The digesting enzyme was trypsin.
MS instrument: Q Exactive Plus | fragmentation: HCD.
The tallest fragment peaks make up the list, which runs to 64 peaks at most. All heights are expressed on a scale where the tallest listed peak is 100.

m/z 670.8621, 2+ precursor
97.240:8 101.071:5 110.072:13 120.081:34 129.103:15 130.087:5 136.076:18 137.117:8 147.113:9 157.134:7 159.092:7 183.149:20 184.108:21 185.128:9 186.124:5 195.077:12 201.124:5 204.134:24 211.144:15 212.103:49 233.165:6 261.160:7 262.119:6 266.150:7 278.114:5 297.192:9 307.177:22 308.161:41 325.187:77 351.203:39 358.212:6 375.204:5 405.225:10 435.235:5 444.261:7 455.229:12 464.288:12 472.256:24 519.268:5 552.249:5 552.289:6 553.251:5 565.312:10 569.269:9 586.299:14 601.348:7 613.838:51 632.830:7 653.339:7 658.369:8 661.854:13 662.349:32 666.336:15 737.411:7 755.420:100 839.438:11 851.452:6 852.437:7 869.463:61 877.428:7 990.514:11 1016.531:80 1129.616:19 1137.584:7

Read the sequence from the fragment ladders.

The precursor, m/z 670.8621 with charge state 2+, has neutral mass 1339.710 Da.

y ladder (C-terminus first), start = water + proton (19.018):
y1 147.113: +128.095 = K
y2 204.134: +57.021 = G
y3 351.203: +147.069 = F
y4 464.288: +113.085 = L/I
y5 601.348: +137.060 = H
y6 658.369: +57.021 = G
y7 755.420: +97.051 = P
y8 869.463: +114.043 = N
y9 1016.531: +147.068 = F
y10 1129.616: +113.085 = L/I
Last y ion to MH+: 211.10 = a gap consistent with N + P

b series read N-terminus first; origin at a proton (1.007):
b2 212.103: +211.096 = a gap consistent with N + P
b3 325.187: +113.084 = L/I
b4 472.256: +147.069 = F
b5 586.299: +114.043 = N
b? 877.428: +291.129 = a gap consistent with Q + Y
b? 990.514: +113.086 = L/I
b? 1137.584: +147.070 = F
Final b -> MH+ less water: 185.12 = a gap consistent with G + K

Combined: [211.096]LFNPGHLFGK. These steps give only the mass of each gap. Any L could be I.

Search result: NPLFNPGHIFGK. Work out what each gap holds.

NP accounts for the 211.096 gap (calc. 211.096).
The peptide's calculated mass is 1339.704 Da.

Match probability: 99%
Annotation: 755.420 [y7], 1016.531 [y9], 325.187 [b3], 869.463 [y8], 613.838 [y11^2+], 212.103 [b2], 308.161 [b3-17], 351.203 [y3], 120.081 [F immonium], 662.349 [p-17^2+], 204.134 [y2], 472.256 [b4], 307.177 [b3-18], 184.108 [a2], 183.149 [internal PL-28], 1129.616 [y10], 211.144 [internal PL], 129.103 [y1-18], 586.299 [b5], 110.072 [H immonium], 661.854 [p-18^2+], 195.077 [b2-17], 455.229 [b4-17], 464.288 [y4], 990.514 [b9], 565.312 [y10^2+], 405.225 [internal PGHI], 569.269 [b5-17], 297.192 [a3], 147.113 [y1], 658.369 [y6], 877.428 [b8], 444.261 [a4], 1137.584 [b10], 852.437 [y8-17], 601.348 [y5], 261.160 [internal LF], 262.119 [internal FN], 233.165 [internal LF-28], 358.212 [internal PLF], 130.087 [y1-17], 435.235 [y8^2+], 375.204 [internal LFN], 186.124 [y2-18]